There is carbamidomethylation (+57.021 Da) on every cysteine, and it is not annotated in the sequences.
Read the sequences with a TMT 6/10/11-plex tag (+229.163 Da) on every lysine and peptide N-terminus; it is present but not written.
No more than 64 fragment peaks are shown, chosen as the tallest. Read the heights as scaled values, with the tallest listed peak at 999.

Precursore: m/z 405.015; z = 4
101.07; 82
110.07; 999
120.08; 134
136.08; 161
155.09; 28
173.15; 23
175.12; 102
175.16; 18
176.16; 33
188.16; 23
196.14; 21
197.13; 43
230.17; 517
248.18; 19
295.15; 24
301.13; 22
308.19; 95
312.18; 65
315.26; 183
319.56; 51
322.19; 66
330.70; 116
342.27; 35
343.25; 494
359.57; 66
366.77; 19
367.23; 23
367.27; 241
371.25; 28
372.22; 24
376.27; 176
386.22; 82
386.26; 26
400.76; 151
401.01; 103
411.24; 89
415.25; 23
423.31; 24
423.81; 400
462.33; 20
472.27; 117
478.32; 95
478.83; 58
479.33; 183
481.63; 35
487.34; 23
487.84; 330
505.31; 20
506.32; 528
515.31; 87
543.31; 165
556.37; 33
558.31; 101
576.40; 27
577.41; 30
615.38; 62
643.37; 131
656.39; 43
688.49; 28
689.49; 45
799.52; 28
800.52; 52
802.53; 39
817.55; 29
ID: IYHQLKK 99%
Modifications: only the fixed ones
Calculated monoisotopic mass: 1616.0382 Da
Explained intensity: 71%
Backbone bonds with an ion: 6 of 6
Protein: Valine--tRNA ligase (Vars1, Q9Z1Q9)
Stretches of unproven order: none
Annotation:
  101.07 imm. Q
  110.07 imm. H
  136.08 imm. Y
  230.17 tag ion
  301.13 internal-YH
  315.26 a1
  322.19 b3++
  343.25 b1
  367.27 y2++
  371.25 y5+++
  376.27 y1
  386.22 b4++
  400.76 prec-NH3++++
  401.01 prec-NH3++++ isotope
  423.81 y3++
  478.32 a2
  479.33 y4-NH3++
  487.84 y4++
  506.32 b2
  556.37 y5++
  615.38 a3
  643.37 b3

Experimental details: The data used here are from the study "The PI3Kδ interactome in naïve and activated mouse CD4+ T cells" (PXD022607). Organism of origin: Mus musculus. Conditions of this sample: material: CD4+ T cell blasts; extract: streptavidin affinity purification; mixed: p110δ-AviTag vs control pull-down, unstimulated vs TCR-stimulated. The protease here was trypsin. Instrument: Q Exactive Plus (fragmentation by HCD).